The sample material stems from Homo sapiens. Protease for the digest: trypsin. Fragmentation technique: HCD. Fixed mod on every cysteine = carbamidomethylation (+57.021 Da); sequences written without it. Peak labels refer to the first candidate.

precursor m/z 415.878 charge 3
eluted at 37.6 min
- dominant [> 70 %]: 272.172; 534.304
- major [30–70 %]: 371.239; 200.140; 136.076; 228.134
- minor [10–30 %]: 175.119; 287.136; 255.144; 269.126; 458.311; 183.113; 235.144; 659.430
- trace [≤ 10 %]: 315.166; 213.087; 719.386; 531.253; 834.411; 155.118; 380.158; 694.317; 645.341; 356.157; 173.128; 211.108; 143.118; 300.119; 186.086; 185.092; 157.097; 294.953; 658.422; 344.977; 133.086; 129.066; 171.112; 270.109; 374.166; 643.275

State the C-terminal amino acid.
R (arginine).

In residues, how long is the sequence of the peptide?
A total of 11 residues.

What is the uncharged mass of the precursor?
Subtract 1.00728 from the m/z and multiply the result by 3: 1244.612 Da.

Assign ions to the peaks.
{"y1 +R": 175.12, "y2 +P": 272.17, "y3 +V": 371.24, "y4 +Y": 534.30, "y6 +GQ": 719.39, "y7 +D": 834.41, "b2 +NL": 228.13, "b3 +S": 315.17, "y2-NH3": 255.14, "y5-NH3": 645.34, "b2-NH3": 211.11, "b7-H2O": 694.32, "a2": 200.14, "internal-SP-CO": 157.10, "internal-SP": 185.09, "internal-GQ": 186.09, "internal-PD": 213.09, "internal-PDG": 270.11, "internal-SPD": 300.12, "imm(Y)": 136.08}

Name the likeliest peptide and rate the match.
NLSPDGQYVPR - 99%

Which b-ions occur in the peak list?
b2 and b3.

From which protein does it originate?
Anterior gradient protein 3 (AGR3, Q8TD06), residues 108 to 118.